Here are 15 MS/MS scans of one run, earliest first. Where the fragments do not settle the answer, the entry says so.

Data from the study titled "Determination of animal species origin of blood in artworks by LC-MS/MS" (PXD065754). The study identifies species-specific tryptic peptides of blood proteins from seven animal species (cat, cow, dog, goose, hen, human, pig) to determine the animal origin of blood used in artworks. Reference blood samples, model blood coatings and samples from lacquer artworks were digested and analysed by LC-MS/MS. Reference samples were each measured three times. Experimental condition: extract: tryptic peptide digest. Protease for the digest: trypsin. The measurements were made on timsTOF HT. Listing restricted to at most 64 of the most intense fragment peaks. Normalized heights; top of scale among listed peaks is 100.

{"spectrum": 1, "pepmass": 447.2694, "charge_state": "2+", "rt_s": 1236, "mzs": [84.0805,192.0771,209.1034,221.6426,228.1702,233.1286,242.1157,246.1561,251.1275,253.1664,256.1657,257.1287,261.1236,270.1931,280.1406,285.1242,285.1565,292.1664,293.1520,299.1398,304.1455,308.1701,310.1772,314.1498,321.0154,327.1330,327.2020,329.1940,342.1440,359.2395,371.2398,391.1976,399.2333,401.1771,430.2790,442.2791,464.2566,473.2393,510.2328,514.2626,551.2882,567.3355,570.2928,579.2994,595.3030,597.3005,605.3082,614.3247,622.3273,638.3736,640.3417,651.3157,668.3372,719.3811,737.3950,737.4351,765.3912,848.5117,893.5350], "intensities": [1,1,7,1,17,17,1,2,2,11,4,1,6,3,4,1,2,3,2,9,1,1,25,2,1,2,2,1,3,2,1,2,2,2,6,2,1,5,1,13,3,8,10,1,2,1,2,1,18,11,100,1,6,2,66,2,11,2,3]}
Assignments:
246.1561,y(2)
359.2395,y(3)
430.2790,y(4)
567.3355,y(5)
638.3736,y(6)
737.4351,y(7)
256.1657,b(2)
327.2020,b(3)
464.2566,b(4)
228.1702,a(2)
893.5350,prec
Putative IDs: {"(cam)-VVAHALAR": 0.40}

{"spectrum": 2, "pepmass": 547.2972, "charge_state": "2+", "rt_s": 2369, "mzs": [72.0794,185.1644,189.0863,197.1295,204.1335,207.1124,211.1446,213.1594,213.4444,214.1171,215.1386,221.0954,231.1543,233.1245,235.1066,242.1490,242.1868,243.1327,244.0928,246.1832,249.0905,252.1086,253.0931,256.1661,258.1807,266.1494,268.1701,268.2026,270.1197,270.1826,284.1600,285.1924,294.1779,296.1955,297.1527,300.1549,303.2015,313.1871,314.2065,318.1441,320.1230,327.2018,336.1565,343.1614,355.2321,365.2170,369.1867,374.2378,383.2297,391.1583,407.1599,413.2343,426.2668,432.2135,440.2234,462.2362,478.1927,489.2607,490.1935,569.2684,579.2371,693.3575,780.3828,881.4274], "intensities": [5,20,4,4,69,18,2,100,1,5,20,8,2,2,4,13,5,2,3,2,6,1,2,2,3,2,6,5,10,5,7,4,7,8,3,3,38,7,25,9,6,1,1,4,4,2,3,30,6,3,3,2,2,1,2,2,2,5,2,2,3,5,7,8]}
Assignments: -
Putative IDs: no reliable match

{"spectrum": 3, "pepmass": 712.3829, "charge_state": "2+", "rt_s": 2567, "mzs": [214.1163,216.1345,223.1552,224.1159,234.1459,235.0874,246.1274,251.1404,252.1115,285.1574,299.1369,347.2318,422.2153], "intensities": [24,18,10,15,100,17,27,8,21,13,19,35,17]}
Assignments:
234.1459,y(2)
347.2318,y(3)
285.1574,b(3)
422.2153,b(4)
216.1345,y(2)-18
224.1159,int(NH-28)
252.1115,int(NH)
Putative IDs: {"AVNHIDDIAGALSK": 0.40}

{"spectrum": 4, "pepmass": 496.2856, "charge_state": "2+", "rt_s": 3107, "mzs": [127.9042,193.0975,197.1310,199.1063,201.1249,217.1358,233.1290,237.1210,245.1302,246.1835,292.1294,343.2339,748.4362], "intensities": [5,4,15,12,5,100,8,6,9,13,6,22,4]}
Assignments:
246.1835,y(2)
343.2339,y(3)
245.1302,b(2)
217.1358,a(2)
201.1249,int(IS)
292.1294,int(SGF)
Putative IDs: {"MISGFIPVK": 0.40}

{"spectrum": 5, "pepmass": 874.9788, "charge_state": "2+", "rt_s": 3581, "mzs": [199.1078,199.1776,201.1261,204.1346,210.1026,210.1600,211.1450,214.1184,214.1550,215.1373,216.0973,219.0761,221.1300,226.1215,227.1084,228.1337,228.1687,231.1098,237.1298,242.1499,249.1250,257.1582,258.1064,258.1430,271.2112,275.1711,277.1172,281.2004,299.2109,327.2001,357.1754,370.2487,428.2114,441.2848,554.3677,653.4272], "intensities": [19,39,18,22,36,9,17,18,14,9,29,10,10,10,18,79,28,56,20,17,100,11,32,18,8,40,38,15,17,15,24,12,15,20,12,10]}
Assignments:
228.1687,b(2)
299.2109,b(3)
370.2487,b(4)
441.2848,b(5)
554.3677,b(6)
653.4272,b(7)
210.1600,b(2)-18
211.1450,b(2)-17
281.2004,b(3)-18
271.2112,a(3)
Putative IDs: {"KVAAALVEAVNHIDDIA": 0.60}

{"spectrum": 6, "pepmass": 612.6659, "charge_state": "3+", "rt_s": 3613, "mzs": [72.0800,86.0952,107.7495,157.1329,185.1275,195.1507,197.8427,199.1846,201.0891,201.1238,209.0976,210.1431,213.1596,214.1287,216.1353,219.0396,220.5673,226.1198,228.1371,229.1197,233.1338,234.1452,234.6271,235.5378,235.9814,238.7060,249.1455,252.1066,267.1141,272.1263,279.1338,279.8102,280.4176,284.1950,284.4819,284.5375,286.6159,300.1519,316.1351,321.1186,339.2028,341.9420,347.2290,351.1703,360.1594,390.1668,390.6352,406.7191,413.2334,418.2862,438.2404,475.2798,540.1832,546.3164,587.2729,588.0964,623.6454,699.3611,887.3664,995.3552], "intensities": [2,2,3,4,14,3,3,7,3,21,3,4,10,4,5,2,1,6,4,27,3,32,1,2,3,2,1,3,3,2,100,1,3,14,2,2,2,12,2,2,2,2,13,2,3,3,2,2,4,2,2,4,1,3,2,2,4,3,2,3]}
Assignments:
234.1452,y(2)
347.2290,y(3)
475.2798,y(5)
546.3164,y(6)
185.1275,b(2)
284.1950,b(3)
413.2334,b(4)
216.1353,y(2)-18
201.1238,y(4)-17^2
157.1329,a(2)
300.1519,int(VEA)
72.0800,imm V
86.0952,imm L/I
Putative IDs: {"ALVEAVNHIDDIAGALSK": 0.80}

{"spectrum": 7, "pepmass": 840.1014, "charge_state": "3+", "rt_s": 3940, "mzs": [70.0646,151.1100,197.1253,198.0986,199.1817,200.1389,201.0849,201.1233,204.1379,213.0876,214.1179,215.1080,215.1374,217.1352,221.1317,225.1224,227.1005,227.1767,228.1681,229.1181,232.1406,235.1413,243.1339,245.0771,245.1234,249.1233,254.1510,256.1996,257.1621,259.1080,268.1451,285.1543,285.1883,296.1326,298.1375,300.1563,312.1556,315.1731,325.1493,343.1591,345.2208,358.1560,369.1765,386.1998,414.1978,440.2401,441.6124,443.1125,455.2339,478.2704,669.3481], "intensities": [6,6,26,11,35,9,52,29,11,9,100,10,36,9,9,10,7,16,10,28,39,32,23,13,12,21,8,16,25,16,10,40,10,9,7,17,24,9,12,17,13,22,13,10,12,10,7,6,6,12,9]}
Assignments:
232.1406,y(2)
345.2208,y(3)
455.2339,y(8)^2
214.1179,b(3)
285.1543,b(4)
414.1978,b(5)
257.1621,a(4)
386.1998,a(5)
300.1563,int(VAE)
312.1556,int(DPV)
70.0646,imm P
Putative IDs: {"GGVAEVEIEDPVISLTGPHC(cam)IIGR": 0.55}

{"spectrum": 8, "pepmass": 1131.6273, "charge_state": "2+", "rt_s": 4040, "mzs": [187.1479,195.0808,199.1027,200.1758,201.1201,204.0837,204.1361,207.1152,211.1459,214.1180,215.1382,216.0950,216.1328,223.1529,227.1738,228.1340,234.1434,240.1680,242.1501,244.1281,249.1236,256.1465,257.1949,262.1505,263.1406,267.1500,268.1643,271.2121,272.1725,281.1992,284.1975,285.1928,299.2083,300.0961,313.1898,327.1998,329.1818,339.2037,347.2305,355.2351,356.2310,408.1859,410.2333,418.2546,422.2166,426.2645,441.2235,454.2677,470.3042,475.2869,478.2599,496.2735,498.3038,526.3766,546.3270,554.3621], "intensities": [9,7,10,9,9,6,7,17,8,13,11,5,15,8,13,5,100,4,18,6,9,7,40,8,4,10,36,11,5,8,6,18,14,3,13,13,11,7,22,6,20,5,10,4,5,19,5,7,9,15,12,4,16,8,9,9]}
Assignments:
234.1434,y(2)
347.2305,y(3)
475.2869,y(5)
546.3270,y(6)
285.1928,b(2)
356.2310,b(3)
498.3038,b(5)
216.1328,y(2)-18
268.1643,b(2)-17
339.2037,b(3)-17
257.1949,a(2)
214.1180,int(VN)
242.1501,int(VAA)
284.1975,int(ALV)
313.1898,int(VAAA)
329.1818,int(GALS)
355.2351,int(AALV)
422.2166,int(AVNH)
Putative IDs: {"K(cam)VAAALVEAVNHIDDIAGALSK": 0.15, "(cam)-KVAAALVEAVNHIDDIAGALSK": 0.15}

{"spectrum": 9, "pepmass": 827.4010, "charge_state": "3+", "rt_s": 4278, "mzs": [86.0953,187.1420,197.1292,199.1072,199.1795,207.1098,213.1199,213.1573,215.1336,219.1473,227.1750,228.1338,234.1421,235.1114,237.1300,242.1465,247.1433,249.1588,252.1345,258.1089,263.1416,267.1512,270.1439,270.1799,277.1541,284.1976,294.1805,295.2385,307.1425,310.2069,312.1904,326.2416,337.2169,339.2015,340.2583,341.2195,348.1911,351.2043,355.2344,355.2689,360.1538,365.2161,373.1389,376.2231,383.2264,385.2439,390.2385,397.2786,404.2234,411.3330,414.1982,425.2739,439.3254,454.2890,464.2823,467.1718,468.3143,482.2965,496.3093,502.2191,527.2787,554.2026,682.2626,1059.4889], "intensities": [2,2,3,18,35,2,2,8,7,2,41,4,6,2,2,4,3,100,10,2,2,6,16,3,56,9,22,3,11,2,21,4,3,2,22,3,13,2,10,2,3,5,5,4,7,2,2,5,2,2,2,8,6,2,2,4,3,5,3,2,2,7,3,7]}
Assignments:
307.1425,y(2)
467.1718,y(3)
554.2026,y(4)
682.2626,y(5)
502.2191,y(8)^2
277.1541,b(2)
348.1911,b(3)
249.1588,a(2)
228.1338,int(GVA)
252.1345,int(APT-18)
258.1089,int(AAD)
270.1439,int(APT)
270.1799,int(LGV)
284.1976,int(ILG)
294.1805,int(PTI-18)
312.1904,int(PTI)
341.2195,int(LGVA)
383.2264,int(APTI)
385.2439,int(TILG)
425.2739,int(PTIL)
482.2965,int(PTILG)
86.0953,imm L/I
Putative IDs: {"LYAPTILGVAADYEHALQSC(cam)C(cam)K": 0.75}

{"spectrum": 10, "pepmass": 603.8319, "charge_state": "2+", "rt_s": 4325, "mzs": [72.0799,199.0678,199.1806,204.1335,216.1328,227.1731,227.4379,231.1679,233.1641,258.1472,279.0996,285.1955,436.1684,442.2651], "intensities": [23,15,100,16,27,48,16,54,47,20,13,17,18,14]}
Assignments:
231.1679,y(2)
227.1731,b(2)
442.2651,b(4)
199.1806,a(2)
436.1684,int(QC(cam)F)
72.0799,imm V
Putative IDs: {"LLSQC(cam)FQVVL": 0.70}

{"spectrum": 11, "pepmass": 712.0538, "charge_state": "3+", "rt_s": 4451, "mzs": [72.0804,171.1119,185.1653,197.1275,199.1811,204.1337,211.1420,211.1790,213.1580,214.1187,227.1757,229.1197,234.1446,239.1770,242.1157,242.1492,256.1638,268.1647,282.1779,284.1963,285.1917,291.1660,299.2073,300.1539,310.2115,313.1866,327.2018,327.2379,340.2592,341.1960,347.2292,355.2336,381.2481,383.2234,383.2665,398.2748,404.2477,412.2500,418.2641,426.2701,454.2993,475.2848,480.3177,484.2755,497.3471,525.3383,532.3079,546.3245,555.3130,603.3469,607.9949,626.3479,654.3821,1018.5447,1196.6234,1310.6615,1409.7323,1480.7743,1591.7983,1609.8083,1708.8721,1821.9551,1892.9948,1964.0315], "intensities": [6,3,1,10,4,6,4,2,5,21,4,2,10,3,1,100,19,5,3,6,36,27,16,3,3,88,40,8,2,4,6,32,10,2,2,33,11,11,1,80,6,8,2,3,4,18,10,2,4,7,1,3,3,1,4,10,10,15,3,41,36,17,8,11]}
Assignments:
204.1337,y(1)
291.1660,y(2)
404.2477,y(3)
475.2848,y(4)
532.3079,y(5)
603.3469,y(6)
1196.6234,y(11)
1310.6615,y(12)
1409.7323,y(13)
1480.7743,y(14)
1609.8083,y(15)
1708.8721,y(16)
1821.9551,y(17)
1892.9948,y(18)
1964.0315,y(19)
171.1119,b(2)
242.1492,b(3)
313.1866,b(4)
426.2701,b(5)
525.3383,b(6)
654.3821,b(7)
1591.7983,y(15)-18
285.1917,a(4)
398.2748,a(5)
185.1653,int(LV-28)
213.1580,int(LV)
214.1187,int(VN)
229.1197,int(VE)
256.1638,int(AAL)
284.1963,int(ALV)
300.1539,int(VEA)
327.2018,int(AAAL)
355.2336,int(AALV)
72.0804,imm V
Putative IDs: {"VAAALVEAVNHIDDIAGALSK(cam)": 0.65}

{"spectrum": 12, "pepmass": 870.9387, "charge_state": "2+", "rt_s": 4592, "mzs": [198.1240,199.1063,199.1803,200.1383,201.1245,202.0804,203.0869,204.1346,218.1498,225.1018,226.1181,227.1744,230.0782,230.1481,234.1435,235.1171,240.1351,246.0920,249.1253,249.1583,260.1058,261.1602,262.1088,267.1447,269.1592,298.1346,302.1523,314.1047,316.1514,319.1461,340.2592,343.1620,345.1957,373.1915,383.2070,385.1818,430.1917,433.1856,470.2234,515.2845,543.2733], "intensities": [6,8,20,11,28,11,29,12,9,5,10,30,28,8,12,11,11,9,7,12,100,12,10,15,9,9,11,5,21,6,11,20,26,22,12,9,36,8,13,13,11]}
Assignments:
269.1592,y(2)
383.2070,y(3)
201.1245,b(2)
316.1514,b(3)
430.1917,b(4)
543.2733,b(5)
298.1346,b(3)-18
515.2845,a(5)
Putative IDs: {"SLDNISQALSELSNLH": 0.55}

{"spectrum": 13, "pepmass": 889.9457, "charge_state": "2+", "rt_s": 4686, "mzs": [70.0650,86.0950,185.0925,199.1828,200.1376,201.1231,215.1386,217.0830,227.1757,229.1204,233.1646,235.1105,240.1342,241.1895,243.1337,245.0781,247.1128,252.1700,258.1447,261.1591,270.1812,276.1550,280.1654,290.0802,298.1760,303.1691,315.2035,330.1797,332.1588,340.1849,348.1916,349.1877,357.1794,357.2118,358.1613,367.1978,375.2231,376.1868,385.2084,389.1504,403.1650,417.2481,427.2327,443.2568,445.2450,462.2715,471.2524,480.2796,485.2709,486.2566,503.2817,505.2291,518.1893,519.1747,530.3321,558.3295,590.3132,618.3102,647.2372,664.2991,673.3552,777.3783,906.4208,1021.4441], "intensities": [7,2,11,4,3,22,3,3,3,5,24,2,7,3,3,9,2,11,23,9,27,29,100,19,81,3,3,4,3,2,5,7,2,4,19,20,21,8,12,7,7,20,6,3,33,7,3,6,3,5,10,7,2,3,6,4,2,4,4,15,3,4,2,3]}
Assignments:
276.1550,y(2)
375.2231,y(3)
664.2991,y(5)
777.3783,y(6)
906.4208,y(7)
1021.4441,y(8)
201.1231,b(2)
298.1760,b(3)
385.2084,b(4)
258.1447,y(2)-18
357.2118,y(3)-18
486.2566,y(4)-18
280.1654,b(3)-18
367.1978,b(4)-18
480.2796,b(5)-18
270.1812,a(3)
185.0925,int(PS)
215.1386,int(EI-28)
217.0830,int(DE-28)
233.1646,int(IF-28)
243.1337,int(EI)
245.0781,int(DE)
261.1591,int(IF)
290.0802,int(C(cam)Q(deam))
330.1797,int(SIF-18)
348.1916,int(SIF)
358.1613,int(LDE)
376.1868,int(FLD)
389.1504,int(C(cam)Q(deam)V)
403.1650,int(EIC(cam))
445.2450,int(PSIF)
505.2291,int(FLDE)
518.1893,int(DEIC(cam))
558.3295,int(PSIFL)
673.3552,int(PSIFLD)
70.0650,imm P
86.0950,imm L/I
Putative IDs: {"SLPSIFLDEIC(cam)Q(deam)VEK": 0.90}
Calculated mass: 1777.8808 Da | Explained intensity: 81% | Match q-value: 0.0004

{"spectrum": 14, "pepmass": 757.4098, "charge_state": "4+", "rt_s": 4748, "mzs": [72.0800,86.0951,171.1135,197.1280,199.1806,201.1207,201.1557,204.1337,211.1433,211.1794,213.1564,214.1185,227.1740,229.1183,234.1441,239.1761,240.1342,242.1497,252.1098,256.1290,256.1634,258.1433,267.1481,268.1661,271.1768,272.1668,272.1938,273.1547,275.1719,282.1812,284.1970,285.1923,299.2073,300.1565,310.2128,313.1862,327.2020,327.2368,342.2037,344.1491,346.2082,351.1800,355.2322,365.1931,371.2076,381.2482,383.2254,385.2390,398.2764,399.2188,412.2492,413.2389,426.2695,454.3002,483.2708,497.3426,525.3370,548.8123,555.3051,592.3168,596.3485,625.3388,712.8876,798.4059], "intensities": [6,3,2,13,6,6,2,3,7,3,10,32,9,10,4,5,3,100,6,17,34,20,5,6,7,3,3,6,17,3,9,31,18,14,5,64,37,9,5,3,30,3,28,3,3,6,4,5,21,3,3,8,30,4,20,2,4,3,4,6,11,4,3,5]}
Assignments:
275.1719,y(2)
346.2082,y(3)
483.2708,y(4)
596.3485,y(5)
798.4059,y(7)
548.8123,y(9)^2
592.3168,y(10)^2
712.8876,y(13)^2
171.1135,b(2)
242.1497,b(3)
313.1862,b(4)
426.2695,b(5)
525.3370,b(6)
258.1433,y(2)-17
285.1923,a(4)
398.2764,a(5)
497.3426,a(6)
201.1207,int(LS)
214.1185,int(VN)
229.1183,int(VE)
252.1098,int(NH)
256.1634,int(AAL)
273.1547,int(SK(cam))
284.1970,int(ALV)
299.2073,int(K(cam)L)
300.1565,int(VEA)
327.2020,int(AAAL)
342.2037,int(LVE)
355.2322,int(AALV)
365.1931,int(NHI)
413.2389,int(ALVE)
72.0800,imm V
86.0951,imm L/I
Putative IDs: {"VAAALVEAVNHIDDIAGALSK(cam)LSDLHAQK": 0.35}

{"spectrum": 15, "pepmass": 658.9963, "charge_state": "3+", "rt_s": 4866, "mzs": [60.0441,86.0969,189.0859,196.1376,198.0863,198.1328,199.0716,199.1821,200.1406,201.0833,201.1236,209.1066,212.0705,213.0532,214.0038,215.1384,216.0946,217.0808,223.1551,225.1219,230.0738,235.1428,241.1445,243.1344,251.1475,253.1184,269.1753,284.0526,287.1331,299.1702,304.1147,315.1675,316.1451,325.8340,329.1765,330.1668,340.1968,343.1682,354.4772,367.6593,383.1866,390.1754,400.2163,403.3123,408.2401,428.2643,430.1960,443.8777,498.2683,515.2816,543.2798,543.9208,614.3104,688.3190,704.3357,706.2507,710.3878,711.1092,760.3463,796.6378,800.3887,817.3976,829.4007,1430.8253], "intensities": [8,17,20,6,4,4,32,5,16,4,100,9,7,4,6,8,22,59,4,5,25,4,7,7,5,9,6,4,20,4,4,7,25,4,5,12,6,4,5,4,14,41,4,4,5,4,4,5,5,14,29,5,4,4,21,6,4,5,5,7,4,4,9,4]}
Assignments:
253.1184,y(2)
390.1754,y(3)
704.3357,y(6)
201.1236,b(2)
316.1451,b(3)
430.1960,b(4)
543.2798,b(5)
829.4007,b(8)
800.3887,y(7)-17
400.2163,y(7)-18^2
60.0441,a(1)
515.2816,a(5)
287.1331,int(SQA)
315.1675,int(NIS)
330.1668,int(LSE)
86.0969,imm L/I
Putative IDs: {"SLDNISQALSELSNLHAY": 0.90}
Calculated mass: 1973.9694 Da | Explained intensity: 45% | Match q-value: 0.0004